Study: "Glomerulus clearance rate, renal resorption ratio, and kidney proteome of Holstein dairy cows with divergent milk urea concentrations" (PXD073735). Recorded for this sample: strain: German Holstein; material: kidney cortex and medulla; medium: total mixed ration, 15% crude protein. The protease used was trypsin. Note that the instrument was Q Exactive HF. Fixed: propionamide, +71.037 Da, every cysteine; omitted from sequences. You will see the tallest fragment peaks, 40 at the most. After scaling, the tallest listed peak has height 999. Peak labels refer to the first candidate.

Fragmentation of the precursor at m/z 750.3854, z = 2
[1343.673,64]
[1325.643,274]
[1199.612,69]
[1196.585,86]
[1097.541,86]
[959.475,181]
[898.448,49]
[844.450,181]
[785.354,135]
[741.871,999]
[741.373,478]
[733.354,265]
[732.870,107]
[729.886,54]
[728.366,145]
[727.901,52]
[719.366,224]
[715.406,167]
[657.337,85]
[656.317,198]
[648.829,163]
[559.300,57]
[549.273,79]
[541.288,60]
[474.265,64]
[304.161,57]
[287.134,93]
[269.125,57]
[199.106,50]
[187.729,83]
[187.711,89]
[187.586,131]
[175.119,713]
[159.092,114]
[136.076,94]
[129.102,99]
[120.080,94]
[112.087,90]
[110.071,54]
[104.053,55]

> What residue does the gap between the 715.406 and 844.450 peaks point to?
A difference of 129.044 is observed; it matches glutamate (E), residue mass 129.043.

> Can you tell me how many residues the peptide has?
Peptide length = 12 residues.

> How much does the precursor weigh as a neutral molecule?
1498.756 Da, found by subtracting 1.00728 from the m/z and multiplying the difference by 2.

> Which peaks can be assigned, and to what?
741.871 precursor-NH3++
175.119 y1
741.373 precursor-H2O++
1325.643 b11
656.317 b5
844.450 y7
959.475 y8
715.406 y6
648.829 y11-NH3++
785.354 b6
159.092 immonium W
287.134 y2-NH3
112.087 immonium R-NH3
1097.541 b9
657.337 y11++
549.273 b9++
1199.612 y10-NH3
474.265 y4
541.288 b4
304.161 y2
199.106 int. PT
898.448 b7

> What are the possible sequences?
WPTRDEIQAVER (0.99)